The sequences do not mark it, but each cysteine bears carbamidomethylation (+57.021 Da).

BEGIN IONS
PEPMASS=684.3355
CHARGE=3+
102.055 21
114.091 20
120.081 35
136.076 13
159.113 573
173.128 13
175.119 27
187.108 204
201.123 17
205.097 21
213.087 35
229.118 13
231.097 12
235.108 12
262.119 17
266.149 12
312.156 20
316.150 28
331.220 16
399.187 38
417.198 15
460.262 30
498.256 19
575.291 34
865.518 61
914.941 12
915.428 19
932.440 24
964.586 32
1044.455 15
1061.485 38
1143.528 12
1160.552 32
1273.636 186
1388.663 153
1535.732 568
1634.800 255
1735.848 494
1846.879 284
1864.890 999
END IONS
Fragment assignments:
* 175.119 = y1
* 331.220 = y2
* 460.262 = y3
* 575.291 = y4
* 932.440 = y7
* 1061.485 = y8
* 1160.552 = y9
* 1273.636 = y10
* 1388.663 = y11
* 1535.732 = y12
* 1634.800 = y13
* 1735.848 = y14
* 1864.890 = y15
* 187.108 = b2
* 316.150 = b3
* 417.198 = b4
* 1044.455 = y8-NH3
* 1143.528 = y9-NH3
* 1846.879 = y15-H2O
* 399.187 = b4-H2O
* 498.256 = b5-H2O
* 159.113 = a2
* 173.128 = int(TV-CO)
* 201.123 = int(TV)
* 213.087 = int(ET-H2O)
* 229.118 = int(VE)
* 231.097 = int(ET)
* 102.055 = Imm-E
* 120.081 = Imm-F
Leading candidate: SVETVFDLVELEDDERR - confident, 99%
Formula: C87H139N23O34
Calculated mass: 2049.9855 Da
Error: -0.4 ppm
Matched intensity: 95%
Backbone bonds with an ion: 13 of 16
Stretches of unproven order: S1-V2, L11-D13

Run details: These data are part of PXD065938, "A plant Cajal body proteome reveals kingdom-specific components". Sample source (organism): Nicotiana benthamiana. Recorded for this sample: material: leaf nuclear fractions and isolated Cajal bodies; extract: fluorescence-activated sorted nuclei and particles, crosslink reversed; method: label-free, Orbitrap Exploris 480, top20 HCD; pooled peak list. Digestion of the proteins employed trypsin. Where isotope peaks gave a fragment's charge, it was converted to its singly charged m/z.